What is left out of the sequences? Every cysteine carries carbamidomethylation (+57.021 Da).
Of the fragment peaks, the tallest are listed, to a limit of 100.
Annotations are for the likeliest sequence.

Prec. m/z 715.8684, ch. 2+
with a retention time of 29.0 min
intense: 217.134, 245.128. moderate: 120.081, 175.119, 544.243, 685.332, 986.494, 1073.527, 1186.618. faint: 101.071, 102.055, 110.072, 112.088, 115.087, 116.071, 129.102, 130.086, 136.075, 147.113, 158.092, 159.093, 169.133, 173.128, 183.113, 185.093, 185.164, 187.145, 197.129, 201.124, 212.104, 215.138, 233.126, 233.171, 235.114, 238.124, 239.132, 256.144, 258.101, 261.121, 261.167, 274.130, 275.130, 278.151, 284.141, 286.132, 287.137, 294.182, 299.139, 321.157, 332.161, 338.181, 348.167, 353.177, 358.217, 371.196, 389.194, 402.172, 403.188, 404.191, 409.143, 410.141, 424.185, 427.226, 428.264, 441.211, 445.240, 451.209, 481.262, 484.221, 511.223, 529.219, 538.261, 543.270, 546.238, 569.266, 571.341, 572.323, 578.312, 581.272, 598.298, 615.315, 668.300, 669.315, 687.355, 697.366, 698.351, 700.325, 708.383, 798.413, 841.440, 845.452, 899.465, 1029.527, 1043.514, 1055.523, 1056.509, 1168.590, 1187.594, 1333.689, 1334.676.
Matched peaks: 175.119 (y1 +R) | 338.181 (y2 +Y) | 598.298 (y4 +PY) | 685.332 (y5 +S) | 798.413 (y6 +I) | 899.465 (y7 +T) | 986.494 (y8 +S) | 1073.527 (y9 +S) | 1186.618 (y10 +L) | 1333.689 (y11 +F) | 245.128 (b2 +PF) | 358.217 (b3 +L) | 445.240 (b4 +S) | 158.092 (y1-NH3) | 321.157 (y2-NH3) | 484.221 (y3-NH3) | 581.272 (y4-NH3) | 668.300 (y5-NH3) | 1055.523 (y9-H2O) | 1056.509 (y9-NH3) | 1168.590 (y10-H2O) | 427.226 (b4-H2O) | 615.315 (b6-H2O) | 217.134 (a2) | 173.128 (int(LS-CO)) | 183.113 (int(LS-H2O)) | 185.093 (int(SP)) | 187.145 (int(TI-CO)) | 197.129 (int(TI-H2O)) | 201.124 (int(LS)) | 215.138 (int(TI)) | 233.126 (int(PY-CO)) | 261.121 (int(PY)) | 424.185 (int(PYY)) | 511.223 (int(SPYY)) | 112.088 (imm(R-NH3)) | 120.081 (imm(F)) | 136.075 (imm(Y))
Interpretation: PFLSSTISPYYR
Confidence: 0.99
Error: -1.3 ppm; Neutral mass: 1429.722 Da; Cleavage: one end was not made by the enzyme; Stretches of unproven order: P9-Y10

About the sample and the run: Species of origin: Mus musculus. Experimental condition: strain: C57BL/6J; material: retina; extract: global proteome (no glycan enrichment). The protease here was trypsin. Spectra were acquired by HCD fragmentation; the instrument was LTQ Orbitrap Velos.